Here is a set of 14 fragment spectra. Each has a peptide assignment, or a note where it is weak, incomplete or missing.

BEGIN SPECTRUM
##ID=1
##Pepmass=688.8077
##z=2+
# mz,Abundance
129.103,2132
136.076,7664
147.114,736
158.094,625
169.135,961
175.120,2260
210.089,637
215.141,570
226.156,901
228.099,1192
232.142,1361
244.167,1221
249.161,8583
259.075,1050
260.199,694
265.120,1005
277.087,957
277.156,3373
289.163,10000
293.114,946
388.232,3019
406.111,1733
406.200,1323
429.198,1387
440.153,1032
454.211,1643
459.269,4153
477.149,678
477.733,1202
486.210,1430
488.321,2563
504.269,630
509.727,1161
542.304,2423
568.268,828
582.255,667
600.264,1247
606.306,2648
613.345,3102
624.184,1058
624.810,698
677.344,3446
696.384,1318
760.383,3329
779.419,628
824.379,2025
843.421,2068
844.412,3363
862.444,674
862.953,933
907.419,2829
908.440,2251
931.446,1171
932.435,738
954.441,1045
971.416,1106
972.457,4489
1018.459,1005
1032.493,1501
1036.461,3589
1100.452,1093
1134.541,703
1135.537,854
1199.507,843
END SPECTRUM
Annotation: 136.076 is immonium Y | 158.094 is y(1)-NH3 | 175.120 is y(1) | 232.142 is y(2) | 249.161 is a(2) | 265.120 is internal YE-CO | 277.156 is b(2) | 289.163 is y(3) | 293.114 is internal YE | 388.232 is y(4) | 406.200 is b(3) | 454.211 is y(9)-CH4SO^2+ | 459.269 is y(5) | 486.210 is y(9)^2+ | 542.304 is y(6)-CH4SO | 606.306 is y(6) | 613.345 is y(7)-CH4SO | 677.344 is y(7) | 907.419 is y(9)-CH4SO | 971.416 is y(9) | 1036.461 is y(10)-CH4SO | 1100.452 is y(10)
Proposed sequence: IYEMM[Dioxidation]AM[Oxidation]AVGGR
Reliability: low
Other contenders: IYEM[Dioxidation]MAM[Oxidation]AVGGR (very low)

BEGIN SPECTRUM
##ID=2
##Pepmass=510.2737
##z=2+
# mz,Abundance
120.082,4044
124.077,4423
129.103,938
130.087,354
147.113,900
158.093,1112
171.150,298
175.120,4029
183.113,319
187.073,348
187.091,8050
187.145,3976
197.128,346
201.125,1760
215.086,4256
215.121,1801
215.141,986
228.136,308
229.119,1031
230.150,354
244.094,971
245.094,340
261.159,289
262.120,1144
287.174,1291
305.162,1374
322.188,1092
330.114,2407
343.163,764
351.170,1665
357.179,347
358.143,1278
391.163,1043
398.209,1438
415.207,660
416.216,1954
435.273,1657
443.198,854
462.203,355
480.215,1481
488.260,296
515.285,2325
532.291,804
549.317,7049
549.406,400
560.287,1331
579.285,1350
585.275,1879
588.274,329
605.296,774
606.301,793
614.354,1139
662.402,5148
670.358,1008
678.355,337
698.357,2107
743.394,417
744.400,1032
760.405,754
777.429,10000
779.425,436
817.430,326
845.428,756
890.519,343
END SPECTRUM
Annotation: no ion series assigned
Proposed sequence: unidentified

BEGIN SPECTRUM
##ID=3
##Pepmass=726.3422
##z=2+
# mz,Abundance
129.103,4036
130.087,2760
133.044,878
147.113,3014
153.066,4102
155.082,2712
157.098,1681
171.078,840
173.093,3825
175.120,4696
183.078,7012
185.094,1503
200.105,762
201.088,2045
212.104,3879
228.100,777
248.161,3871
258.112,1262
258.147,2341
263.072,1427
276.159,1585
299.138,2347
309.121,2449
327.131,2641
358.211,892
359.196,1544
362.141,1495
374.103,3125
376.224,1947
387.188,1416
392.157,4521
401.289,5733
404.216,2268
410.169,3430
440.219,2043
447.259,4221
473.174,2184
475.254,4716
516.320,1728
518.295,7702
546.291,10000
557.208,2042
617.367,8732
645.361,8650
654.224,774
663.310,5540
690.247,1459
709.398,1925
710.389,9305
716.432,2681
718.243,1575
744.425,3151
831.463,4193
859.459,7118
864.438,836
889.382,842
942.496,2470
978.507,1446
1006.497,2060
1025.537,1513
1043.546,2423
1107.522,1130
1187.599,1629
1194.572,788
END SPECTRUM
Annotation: 129.103 is y(1)-H2O | 130.087 is y(1)-NH3 | 147.113 is y(1) | 173.093 is a(2) | 183.078 is b(2)-H2O | 201.088 is b(2) | 258.112 is b(3) | 258.147 is y(2)-H2O | 276.159 is y(2) | 327.131 is b(4)-H2O | 362.141 is internal M[Oxidation]DV | 387.188 is y(3)-NH3 | 404.216 is y(3) | 475.254 is y(4) | 546.291 is y(5) | 645.361 is y(6) | 690.247 is b(7)-H2O | 744.425 is y(7) | 859.459 is y(8) | 942.496 is y(9)-CH4SO | 1006.497 is y(9) | 1043.546 is y(10)-CH4SO | 1107.522 is y(10) | 1187.599 is y(12)-CH4SO | 1194.572 is y(11)
Proposed sequence: EAGSTM[Oxidation]DVVAAQT[Formyl]K
Reliability: low
Other contenders: EAGST[Formyl]M[Oxidation]DVVAAQTK (very low); EAGS[Formyl]TM[Oxidation]DVVAAQTK (very low)

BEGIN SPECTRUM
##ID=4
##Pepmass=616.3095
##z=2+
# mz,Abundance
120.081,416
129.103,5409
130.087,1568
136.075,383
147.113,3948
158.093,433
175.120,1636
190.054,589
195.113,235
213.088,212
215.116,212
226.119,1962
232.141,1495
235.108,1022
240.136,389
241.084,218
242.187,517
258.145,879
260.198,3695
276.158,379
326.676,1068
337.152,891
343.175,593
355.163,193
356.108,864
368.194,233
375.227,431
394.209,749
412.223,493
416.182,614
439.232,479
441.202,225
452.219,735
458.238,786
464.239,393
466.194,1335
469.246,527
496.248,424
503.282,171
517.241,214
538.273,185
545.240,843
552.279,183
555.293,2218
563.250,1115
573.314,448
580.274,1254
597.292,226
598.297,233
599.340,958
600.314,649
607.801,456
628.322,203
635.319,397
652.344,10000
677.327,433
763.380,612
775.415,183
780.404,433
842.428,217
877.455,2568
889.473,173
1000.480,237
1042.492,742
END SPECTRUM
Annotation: 158.093 is y(1)-NH3 | 175.120 is y(1) | 195.113 is internal PP | 215.116 is y(2)-NH3 | 226.119 is internal PQ | 232.141 is y(2) | 326.676 is y(6)^2+ | 337.152 is b(3)-H2O | 343.175 is y(3)-H2O | 355.163 is b(3) | 439.232 is y(8)^2+ | 452.219 is b(4) | 458.238 is y(4) | 469.246 is internal DKPQ | 503.282 is y(9)^2+ | 552.279 is y(10)-NH3^2+ | 555.293 is y(5) | 563.250 is b(5)-NH3 | 580.274 is b(5) | 607.801 is prec-NH3^2+ | 635.319 is y(6)-NH3 | 652.344 is y(6) | 677.327 is b(6) | 763.380 is y(7)-NH3 | 780.404 is y(7) | 877.455 is y(8) | 1000.480 is b(9)
Proposed sequence: [Glu->pyro-Glu]-EDKPQPPPEGR
Reliability: medium
Other contenders: n/a

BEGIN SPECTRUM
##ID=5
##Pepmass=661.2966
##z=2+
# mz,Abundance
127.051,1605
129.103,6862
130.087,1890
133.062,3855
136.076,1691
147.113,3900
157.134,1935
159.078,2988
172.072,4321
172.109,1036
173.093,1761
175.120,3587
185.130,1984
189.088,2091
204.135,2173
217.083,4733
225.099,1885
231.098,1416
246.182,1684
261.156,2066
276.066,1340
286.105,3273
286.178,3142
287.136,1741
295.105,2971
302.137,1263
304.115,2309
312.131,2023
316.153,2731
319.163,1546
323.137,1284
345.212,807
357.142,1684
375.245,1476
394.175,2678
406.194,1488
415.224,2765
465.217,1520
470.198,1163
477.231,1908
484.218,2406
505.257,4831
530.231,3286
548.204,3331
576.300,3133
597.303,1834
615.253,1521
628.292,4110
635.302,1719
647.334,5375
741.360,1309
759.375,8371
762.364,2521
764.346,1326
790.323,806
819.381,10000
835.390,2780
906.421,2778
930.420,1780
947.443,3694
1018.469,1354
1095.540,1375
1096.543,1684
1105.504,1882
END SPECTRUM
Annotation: 172.109 is y(1)-NH3 | 189.088 is a(2) | 217.083 is b(2) | 286.105 is b(3)-H2O | 287.136 is internal SAQ | 304.115 is b(3) | 357.142 is b(4)-H2O | 465.217 is y(10)-H2O^2+ | 505.257 is y(5) | 576.300 is y(6) | 647.334 is y(7) | 762.364 is y(8) | 819.381 is y(9) | 930.420 is y(10)-NH3 | 947.443 is y(10) | 1018.469 is y(11) | 1105.504 is y(12)
Proposed sequence: SESAQGDAAGAMGR[Methyl]
Reliability: medium
Other contenders: n/a

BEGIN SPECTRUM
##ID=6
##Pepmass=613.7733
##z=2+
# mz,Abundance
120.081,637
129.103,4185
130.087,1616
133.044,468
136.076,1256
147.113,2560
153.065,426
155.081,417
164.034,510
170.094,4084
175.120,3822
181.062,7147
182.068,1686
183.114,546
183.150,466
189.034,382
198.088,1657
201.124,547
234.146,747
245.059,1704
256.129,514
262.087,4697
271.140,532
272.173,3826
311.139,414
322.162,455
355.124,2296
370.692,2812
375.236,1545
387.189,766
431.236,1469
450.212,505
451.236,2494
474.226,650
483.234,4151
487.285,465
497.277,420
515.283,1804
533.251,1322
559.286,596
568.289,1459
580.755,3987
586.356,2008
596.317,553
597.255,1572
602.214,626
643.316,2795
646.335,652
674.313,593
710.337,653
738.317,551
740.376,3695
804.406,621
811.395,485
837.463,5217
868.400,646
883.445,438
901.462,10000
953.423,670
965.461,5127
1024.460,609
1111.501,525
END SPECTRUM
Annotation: 175.120 is y(1) | 198.088 is b(2)-CH4SO | 245.059 is b(2)-NH3 | 256.129 is internal PGT | 262.087 is b(2) | 474.226 is y(9)-H2O^2+ | 483.234 is y(9)^2+ | 597.255 is y(5) | 710.337 is y(6) | 868.400 is y(8) | 965.461 is y(9)
Proposed sequence: NM[Oxidation]PGTIM[Dioxidation]AMGR
Reliability: low
Other contenders: NM[Oxidation]PGTIMAM[Dioxidation]GR (very low)

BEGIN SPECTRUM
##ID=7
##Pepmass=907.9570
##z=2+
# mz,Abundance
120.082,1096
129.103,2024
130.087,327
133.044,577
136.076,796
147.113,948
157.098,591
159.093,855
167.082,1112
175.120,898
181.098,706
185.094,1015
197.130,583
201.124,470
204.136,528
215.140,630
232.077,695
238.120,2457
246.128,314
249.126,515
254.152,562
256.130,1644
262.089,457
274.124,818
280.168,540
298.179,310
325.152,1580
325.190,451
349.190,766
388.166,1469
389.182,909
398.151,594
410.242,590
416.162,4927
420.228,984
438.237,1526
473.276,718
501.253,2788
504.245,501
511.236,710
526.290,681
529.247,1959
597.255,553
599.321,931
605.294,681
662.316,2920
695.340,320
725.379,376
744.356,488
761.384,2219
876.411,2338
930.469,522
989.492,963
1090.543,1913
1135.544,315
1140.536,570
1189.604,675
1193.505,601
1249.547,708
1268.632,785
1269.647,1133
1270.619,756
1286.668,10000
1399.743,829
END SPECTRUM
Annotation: 129.103 is y(1)-H2O | 130.087 is y(1)-NH3 | 133.044 is immonium C(cam) | 147.113 is y(1) | 157.098 is a(2) | 167.082 is b(2)-H2O | 185.094 is b(2) | 197.130 is internal PV | 201.124 is internal VT | 215.140 is internal TI | 232.077 is internal AC[Carbamidomethyl] | 238.120 is b(3)-H2O | 246.128 is internal C[Carbamidomethyl]L-CO | 256.130 is b(3) | 274.124 is internal C[Carbamidomethyl]L | 280.168 is internal PVT-H2O | 298.179 is internal PVT | 388.166 is a(4) | 398.151 is b(4)-H2O | 416.162 is b(4) | 501.253 is a(5) | 504.245 is y(4) | 511.236 is b(5)-H2O | 526.290 is internal PVTID | 529.247 is b(5) | 605.294 is y(5) | 662.316 is y(6) | 725.379 is b(7) | 744.356 is y(7)-NH3 | 761.384 is y(7) | 876.411 is y(8) | 989.492 is y(9) | 1090.543 is y(10) | 1189.604 is y(11) | 1269.647 is y(12)-NH3 | 1286.668 is y(12) | 1399.743 is y(13)
Proposed sequence: PSAC[Carbamidomethyl]LPVTIDVGTNNEK
Reliability: high
Other contenders: n/a
Mods: carbamidomethylation on C4 | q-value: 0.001

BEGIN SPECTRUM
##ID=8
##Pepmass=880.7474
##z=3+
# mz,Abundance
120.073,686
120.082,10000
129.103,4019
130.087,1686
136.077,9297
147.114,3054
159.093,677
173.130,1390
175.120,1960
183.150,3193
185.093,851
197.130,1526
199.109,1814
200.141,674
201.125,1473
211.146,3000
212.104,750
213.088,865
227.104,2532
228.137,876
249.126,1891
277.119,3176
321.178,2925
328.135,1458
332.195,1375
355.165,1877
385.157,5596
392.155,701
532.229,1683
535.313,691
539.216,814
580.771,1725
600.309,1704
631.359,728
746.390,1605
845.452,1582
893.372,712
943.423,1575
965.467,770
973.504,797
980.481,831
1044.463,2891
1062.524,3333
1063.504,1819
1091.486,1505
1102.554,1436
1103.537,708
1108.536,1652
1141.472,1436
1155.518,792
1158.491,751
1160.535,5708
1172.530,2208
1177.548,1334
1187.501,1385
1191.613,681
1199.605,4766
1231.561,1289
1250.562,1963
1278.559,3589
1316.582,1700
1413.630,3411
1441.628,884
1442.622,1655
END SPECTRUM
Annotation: 120.082 is immonium F | 129.103 is y(1)-H2O | 130.087 is y(1)-NH3 | 136.077 is immonium Y | 147.114 is y(1) | 249.126 is a(2) | 277.119 is b(2) | 321.178 is y(3) | 392.155 is internal NNY | 535.313 is y(5) | 539.216 is b(4) | 943.423 is y(8) | 980.481 is y(9)-CH4SO | 1044.463 is y(9) | 1108.536 is y(19)^2+ | 1155.518 is y(10)-NH3 | 1158.491 is b(9) | 1172.530 is y(10)
Proposed sequence: FEFDVNNYEPLVQTC[Carbamidomethyl]M[Oxidation]TTLSSK selected as M+1
Reliability: fairly high
Other contenders: n/a
Mods: carbamidomethylation on C15 and oxidation on M16 | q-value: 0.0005

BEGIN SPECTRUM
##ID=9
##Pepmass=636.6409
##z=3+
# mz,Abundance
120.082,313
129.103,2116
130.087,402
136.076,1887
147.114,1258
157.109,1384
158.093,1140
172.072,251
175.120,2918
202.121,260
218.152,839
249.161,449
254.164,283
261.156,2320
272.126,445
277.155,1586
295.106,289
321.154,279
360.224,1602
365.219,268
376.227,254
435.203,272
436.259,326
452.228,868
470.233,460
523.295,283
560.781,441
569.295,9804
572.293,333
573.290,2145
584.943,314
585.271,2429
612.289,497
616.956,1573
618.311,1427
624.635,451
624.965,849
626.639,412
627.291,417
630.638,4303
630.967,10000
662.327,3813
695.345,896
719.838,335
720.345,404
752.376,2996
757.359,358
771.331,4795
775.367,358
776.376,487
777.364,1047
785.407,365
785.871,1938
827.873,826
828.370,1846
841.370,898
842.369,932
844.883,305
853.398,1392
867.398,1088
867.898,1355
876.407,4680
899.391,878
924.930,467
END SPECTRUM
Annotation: 136.076 is immonium Y | 157.109 is y(1)-H2O | 158.093 is y(1)-NH3 | 175.120 is y(1) | 254.164 is b(2) | 321.154 is y(2)-NH3 | 435.203 is y(4)-NH3 | 452.228 is y(4) | 470.233 is b(4) | 560.781 is y(12)-NH3^2+ | 569.295 is y(12)^2+ | 585.271 is b(5) | 627.291 is b(13)-NH3^2+ | 630.638 is prec-H2O^3+ | 630.967 is prec-NH3^3+ | 662.327 is y(14)^2+ | 695.345 is y(7) | 719.838 is y(15)^2+ | 720.345 is b(15)-NH3^2+ | 752.376 is y(8) | 757.359 is b(16)^2+ | 771.331 is b(7) | 775.367 is y(16)-H2O^2+ | 777.364 is b(17)-NH3^2+ | 785.871 is b(17)^2+ | 827.873 is y(17)^2+ | 867.398 is b(18)^2+ | 867.898 is y(18)-NH3^2+ | 876.407 is y(18)^2+ | 899.391 is b(9)
Proposed sequence: RPSEDADGASR[Methyl]GGSVGGYR
Reliability: fairly high
Other contenders: n/a
Mods: methylation on R11 | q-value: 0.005

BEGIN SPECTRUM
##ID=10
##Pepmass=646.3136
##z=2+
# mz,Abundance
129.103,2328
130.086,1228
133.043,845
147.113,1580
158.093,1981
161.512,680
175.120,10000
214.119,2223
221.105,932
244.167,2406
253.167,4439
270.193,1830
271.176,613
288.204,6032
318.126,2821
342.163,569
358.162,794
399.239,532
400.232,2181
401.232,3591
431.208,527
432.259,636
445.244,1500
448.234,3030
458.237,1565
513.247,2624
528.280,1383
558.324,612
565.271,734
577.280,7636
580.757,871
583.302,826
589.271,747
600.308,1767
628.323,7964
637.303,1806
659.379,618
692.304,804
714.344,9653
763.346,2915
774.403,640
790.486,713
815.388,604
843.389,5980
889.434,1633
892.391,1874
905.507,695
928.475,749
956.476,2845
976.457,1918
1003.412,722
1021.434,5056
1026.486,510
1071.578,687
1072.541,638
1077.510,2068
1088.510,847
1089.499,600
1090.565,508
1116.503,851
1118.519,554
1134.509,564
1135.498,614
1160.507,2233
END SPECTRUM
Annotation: 133.043 is immonium C(cam) | 158.093 is y(1)-NH3 | 175.120 is y(1) | 253.167 is b(2)-NH3 | 270.193 is b(2) | 318.126 is y(2)-NH3 | 358.162 is internal DEL | 399.239 is b(3) | 431.208 is y(3)-NH3 | 448.234 is y(3) | 528.280 is b(4) | 577.280 is y(4) | 580.757 is y(9)-NH3^2+ | 589.271 is y(9)^2+ | 637.303 is prec-NH3^2+ | 692.304 is y(5) | 714.344 is b(6) | 763.346 is y(6) | 843.389 is b(7) | 892.391 is y(7) | 928.475 is a(8) | 956.476 is b(8) | 1003.412 is y(8)-H2O | 1021.434 is y(8) | 1088.510 is a(9) | 1116.503 is b(9) | 1160.507 is y(9)-NH3
Proposed sequence: IREEADELC[Carbamidomethyl]R selected as M+1
Reliability: high
Other contenders: n/a
Mods: carbamidomethylation on C9 | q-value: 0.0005

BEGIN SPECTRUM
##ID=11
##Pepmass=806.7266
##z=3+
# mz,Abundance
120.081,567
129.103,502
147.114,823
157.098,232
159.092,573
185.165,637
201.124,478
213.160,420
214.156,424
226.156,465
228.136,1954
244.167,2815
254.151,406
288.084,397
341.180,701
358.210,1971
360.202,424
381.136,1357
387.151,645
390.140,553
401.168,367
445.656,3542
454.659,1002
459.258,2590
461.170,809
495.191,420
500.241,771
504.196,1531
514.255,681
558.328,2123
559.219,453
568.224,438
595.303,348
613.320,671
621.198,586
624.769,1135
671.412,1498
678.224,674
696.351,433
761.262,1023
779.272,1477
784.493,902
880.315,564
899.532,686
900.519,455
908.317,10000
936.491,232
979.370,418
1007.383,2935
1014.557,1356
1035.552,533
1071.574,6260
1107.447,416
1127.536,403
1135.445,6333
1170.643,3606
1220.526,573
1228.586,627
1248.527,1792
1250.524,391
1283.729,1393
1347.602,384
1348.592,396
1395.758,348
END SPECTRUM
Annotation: 129.103 is y(1)-H2O | 147.114 is y(1) | 157.098 is internal VG | 185.165 is internal IV-CO | 201.124 is internal VT | 213.160 is internal IV | 226.156 is y(2)-H2O | 228.136 is internal VQ | 244.167 is y(2) | 288.084 is internal GDD | 341.180 is y(3)-NH3 | 358.210 is y(3) | 387.151 is internal VGDD | 401.168 is internal GDDL | 459.258 is y(4) | 461.170 is b(4) | 558.328 is y(5) | 621.198 is b(5) | 671.412 is y(6) | 678.224 is b(6) | 761.262 is b(7)-H2O | 779.272 is b(7) | 784.493 is y(7) | 899.532 is y(8) | 908.317 is b(8) | 1007.383 is b(9) | 1014.557 is y(9) | 1071.574 is y(10) | 1107.447 is a(10) | 1135.445 is b(10) | 1170.643 is y(11) | 1248.527 is b(11) | 1283.729 is y(12) | 1347.602 is b(12)
Proposed sequence: M[Oxidation]TTE[Dehydrated]C[Carbamidomethyl]GTEVQIVGDDLLVTNPK
Reliability: very low
Other contenders: M[Oxidation]T[Dehydrated]TEC[Carbamidomethyl]GTEVQIVGDDLLVTNPK (very low); M[Oxidation]TT[Dehydrated]EC[Carbamidomethyl]GTEVQIVGDDLLVTNPK (very low)

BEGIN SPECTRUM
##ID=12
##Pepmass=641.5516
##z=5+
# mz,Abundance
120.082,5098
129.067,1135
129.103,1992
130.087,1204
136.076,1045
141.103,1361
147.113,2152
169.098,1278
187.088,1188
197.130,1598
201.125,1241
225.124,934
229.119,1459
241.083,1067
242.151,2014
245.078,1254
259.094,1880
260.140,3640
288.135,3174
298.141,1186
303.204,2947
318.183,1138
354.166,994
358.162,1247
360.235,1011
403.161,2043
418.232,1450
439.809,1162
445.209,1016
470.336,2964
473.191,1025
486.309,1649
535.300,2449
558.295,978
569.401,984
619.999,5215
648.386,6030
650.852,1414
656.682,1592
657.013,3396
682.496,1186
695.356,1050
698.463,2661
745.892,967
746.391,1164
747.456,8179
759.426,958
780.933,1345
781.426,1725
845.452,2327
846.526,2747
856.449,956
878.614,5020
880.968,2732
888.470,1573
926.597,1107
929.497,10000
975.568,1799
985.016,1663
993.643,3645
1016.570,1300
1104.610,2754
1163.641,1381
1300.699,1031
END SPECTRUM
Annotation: 120.082 is immonium F | 129.103 is y(1)-H2O | 130.087 is y(1)-NH3 | 141.103 is internal PA-CO | 147.113 is y(1) | 169.098 is internal PA | 201.125 is internal VE-CO | 229.119 is internal VE | 241.083 is internal EE-H2O | 242.151 is internal LQ | 259.094 is internal EE | 298.141 is internal PAE | 303.204 is y(3) | 358.162 is internal VEE | 418.232 is y(4) | 445.209 is internal PAEF | 535.300 is b(5) | 558.295 is internal PAEFL | 619.999 is y(16)^3+ | 648.386 is b(6) | 650.852 is y(11)^2+ | 695.356 is internal PAEFLH | 747.456 is b(7) | 759.426 is y(7) | 780.933 is y(13)^2+ | 845.452 is y(14)^2+ | 846.526 is b(8) | 880.968 is y(15)^2+ | 888.470 is y(8) | 929.497 is y(16)^2+ | 975.568 is b(9) | 985.016 is y(17)-NH3^2+ | 1016.570 is y(9) | 1104.610 is b(10) | 1163.641 is y(10) | 1300.699 is y(11)
Proposed sequence: VNLHALVVEELQPAEFLHFKEELVDGVK selected as M+1
Reliability: high
Other contenders: n/a
Mods: none | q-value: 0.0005

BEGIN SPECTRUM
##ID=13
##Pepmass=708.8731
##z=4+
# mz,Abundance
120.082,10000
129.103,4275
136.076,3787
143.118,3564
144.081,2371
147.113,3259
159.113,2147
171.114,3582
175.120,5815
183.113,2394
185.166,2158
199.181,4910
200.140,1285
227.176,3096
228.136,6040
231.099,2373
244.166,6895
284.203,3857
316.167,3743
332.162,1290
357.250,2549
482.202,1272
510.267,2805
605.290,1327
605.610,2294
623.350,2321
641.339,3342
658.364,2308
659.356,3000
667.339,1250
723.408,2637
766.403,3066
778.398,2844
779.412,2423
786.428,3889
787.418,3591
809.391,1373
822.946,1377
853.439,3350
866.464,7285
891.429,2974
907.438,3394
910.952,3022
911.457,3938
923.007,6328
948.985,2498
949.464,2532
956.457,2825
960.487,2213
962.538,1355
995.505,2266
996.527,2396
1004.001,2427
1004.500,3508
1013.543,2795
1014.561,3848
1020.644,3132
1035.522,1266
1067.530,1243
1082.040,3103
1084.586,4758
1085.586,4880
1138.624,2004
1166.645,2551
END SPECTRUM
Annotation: 120.082 is immonium F | 129.103 is y(1)-H2O | 147.113 is y(1) | 200.140 is a(2) | 228.136 is b(2) | 853.439 is y(14)^2+ | 910.952 is y(15)^2+ | 911.457 is y(15)^2+ iso1 | 960.487 is y(16)^2+ | 1004.001 is y(17)^2+ | 1004.500 is y(17)^2+ iso1 | 1035.522 is y(8) | 1082.040 is y(19)^2+
Proposed sequence: LNTEVLGVSVDSVFSHLAW[Dioxidation]VQTDRK
Reliability: very low
Other contenders: n/a

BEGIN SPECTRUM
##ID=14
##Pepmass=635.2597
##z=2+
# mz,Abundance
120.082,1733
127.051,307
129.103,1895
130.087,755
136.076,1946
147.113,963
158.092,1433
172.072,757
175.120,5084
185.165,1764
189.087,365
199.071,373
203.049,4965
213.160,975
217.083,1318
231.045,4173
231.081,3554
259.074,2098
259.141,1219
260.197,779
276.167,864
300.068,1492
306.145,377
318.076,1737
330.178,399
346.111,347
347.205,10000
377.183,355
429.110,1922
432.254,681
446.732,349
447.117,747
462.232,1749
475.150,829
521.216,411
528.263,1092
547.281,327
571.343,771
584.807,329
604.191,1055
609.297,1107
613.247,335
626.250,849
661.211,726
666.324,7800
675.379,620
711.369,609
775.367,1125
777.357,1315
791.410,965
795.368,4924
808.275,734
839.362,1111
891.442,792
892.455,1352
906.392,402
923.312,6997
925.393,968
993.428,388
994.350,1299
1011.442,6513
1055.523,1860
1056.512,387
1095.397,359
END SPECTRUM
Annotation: 120.082 is immonium F | 158.092 is y(1)-NH3 | 175.120 is y(1) | 189.087 is internal SE-CO | 199.071 is internal E[Dehydrated]S | 217.083 is internal SE | 231.081 is a(2) | 259.074 is b(2) | 259.141 is y(2)-NH3 | 276.167 is y(2) | 330.178 is y(3)-NH3 | 346.111 is b(3) | 347.205 is y(3) | 462.232 is y(4) | 475.150 is b(4) | 604.191 is b(5) | 609.297 is y(5) | 626.250 is prec-H2O^2+ | 661.211 is b(6) | 666.324 is y(6) | 777.357 is y(7)-H2O | 795.368 is y(7) | 808.275 is b(7) | 906.392 is y(8)-H2O | 923.312 is b(8) | 993.428 is y(9)-H2O | 994.350 is b(9) | 1011.442 is y(9) | 1095.397 is b(10)
Proposed sequence: M[Oxidation]E[Dehydrated]SEEGFDATR
Reliability: fairly high
Other contenders: n/a
Mods: oxidation on M1 and dehydration on E2 | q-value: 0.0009

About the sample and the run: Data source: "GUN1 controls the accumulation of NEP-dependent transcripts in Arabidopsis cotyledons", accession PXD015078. The biological material was derived from Arabidopsis thaliana. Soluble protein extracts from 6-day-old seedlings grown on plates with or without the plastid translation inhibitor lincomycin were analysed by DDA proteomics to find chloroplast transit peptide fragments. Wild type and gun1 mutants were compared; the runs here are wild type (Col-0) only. The protease used was trypsin. MS instrument: Q Exactive.